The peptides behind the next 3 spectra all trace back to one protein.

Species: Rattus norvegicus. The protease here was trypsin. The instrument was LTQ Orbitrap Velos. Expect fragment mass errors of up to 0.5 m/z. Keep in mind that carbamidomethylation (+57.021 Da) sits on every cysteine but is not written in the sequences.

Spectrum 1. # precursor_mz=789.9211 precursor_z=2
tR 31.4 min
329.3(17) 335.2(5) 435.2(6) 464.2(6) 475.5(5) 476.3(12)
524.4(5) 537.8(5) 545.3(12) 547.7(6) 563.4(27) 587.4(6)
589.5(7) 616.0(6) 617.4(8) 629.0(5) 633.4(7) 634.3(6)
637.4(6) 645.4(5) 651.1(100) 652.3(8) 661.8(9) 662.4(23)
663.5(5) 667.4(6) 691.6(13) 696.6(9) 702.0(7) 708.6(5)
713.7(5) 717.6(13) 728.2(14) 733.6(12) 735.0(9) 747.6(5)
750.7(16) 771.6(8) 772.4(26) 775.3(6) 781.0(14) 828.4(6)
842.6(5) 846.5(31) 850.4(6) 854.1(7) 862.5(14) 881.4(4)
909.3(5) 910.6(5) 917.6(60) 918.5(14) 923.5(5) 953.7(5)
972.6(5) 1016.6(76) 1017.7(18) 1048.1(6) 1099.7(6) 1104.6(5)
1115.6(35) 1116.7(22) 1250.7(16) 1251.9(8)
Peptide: YDGKVVAEQLFGPR, 0.99
Ions assigned: [(329.3, "y3"), (464.2, "b4"), (476.3, "y4"), (545.3, "b5-H2O"), (563.4, "b5"), (589.5, "y5"), (645.4, "b6-NH3"), (651.1, "y12++"), (662.4, "b6"), (663.5, "b6 isotope"), (708.6, "y13++"), (717.6, "y6"), (733.6, "b7"), (781.0, "precursor-H2O++"), (828.4, "y7-H2O"), (846.5, "y7"), (862.5, "b8"), (917.6, "y8"), (918.5, "y8 isotope"), (972.6, "b9-H2O"), (1016.6, "y9"), (1017.7, "y9 isotope"), (1115.6, "y10"), (1116.7, "y10 isotope"), (1250.7, "b11"), (1251.9, "b11 isotope")]

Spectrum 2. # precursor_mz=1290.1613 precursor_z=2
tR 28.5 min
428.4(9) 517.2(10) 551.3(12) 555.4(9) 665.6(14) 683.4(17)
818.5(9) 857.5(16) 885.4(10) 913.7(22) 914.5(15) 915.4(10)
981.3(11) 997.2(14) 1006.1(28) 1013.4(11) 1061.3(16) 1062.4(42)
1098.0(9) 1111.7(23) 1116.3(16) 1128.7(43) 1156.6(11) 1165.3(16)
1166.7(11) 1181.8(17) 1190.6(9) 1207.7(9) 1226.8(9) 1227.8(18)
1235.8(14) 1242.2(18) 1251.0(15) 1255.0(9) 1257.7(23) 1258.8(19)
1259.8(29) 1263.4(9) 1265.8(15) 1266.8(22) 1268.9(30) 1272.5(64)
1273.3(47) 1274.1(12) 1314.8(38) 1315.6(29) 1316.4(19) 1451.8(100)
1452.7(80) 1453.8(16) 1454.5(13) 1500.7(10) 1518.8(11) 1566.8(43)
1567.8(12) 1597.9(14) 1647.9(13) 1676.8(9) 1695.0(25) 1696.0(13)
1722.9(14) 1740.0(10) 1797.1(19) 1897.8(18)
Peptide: AQLEQLTTKDHGPVFGPCSQLPR, 0.99
Ions assigned: [(665.6, "b6-H2O"), (683.4, "b6"), (857.5, "y7"), (885.4, "b8"), (1111.7, "b10-NH3"), (1128.7, "b10"), (1190.6, "y21++"), (1255.0, "y22++"), (1257.7, "y11"), (1258.8, "y11 isotope"), (1265.8, "b11"), (1314.8, "y12"), (1315.6, "y12 isotope"), (1451.8, "y13"), (1452.7, "y13 isotope"), (1518.8, "b14"), (1566.8, "y14"), (1567.8, "y14 isotope"), (1647.9, "b15-H2O"), (1695.0, "y15"), (1696.0, "y15 isotope"), (1722.9, "b16")]

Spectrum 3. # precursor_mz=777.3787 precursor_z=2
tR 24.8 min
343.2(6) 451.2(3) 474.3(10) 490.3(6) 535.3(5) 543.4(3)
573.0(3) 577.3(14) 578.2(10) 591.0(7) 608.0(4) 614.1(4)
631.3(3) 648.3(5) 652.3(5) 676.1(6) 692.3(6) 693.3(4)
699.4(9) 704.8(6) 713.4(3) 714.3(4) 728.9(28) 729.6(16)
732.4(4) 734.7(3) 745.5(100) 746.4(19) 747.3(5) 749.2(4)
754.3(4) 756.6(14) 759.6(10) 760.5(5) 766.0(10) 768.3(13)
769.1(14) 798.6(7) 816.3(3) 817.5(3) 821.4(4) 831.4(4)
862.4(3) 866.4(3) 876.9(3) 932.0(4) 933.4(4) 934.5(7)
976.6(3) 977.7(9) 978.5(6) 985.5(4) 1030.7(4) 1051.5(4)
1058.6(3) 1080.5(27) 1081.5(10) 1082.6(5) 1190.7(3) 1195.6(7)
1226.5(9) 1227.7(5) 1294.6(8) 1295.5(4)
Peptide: KMVDM[Oxidation]LQDSFPAR, 0.99
Ions assigned: [(343.2, "y3"), (474.3, "b4"), (490.3, "y4"), (577.3, "y5"), (692.3, "y6"), (713.4, "y12++"), (768.3, "precursor-H2O++"), (862.4, "b7"), (933.4, "y8"), (1080.5, "y9"), (1081.5, "y9 isotope"), (1195.6, "y10"), (1294.6, "y11"), (1295.5, "y11 isotope")]

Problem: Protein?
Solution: Retinaldehyde-binding protein 1 (Rlbp1, A6JC48).

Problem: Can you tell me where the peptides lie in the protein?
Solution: AQLEQLTTKDHGPVFGPCSQLPR (20-42), KMVDMLQDSFPAR (222-234), YDGKVVAEQLFGPR (296-309).

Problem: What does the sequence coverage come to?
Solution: Coverage = 50/317 residues = 16%.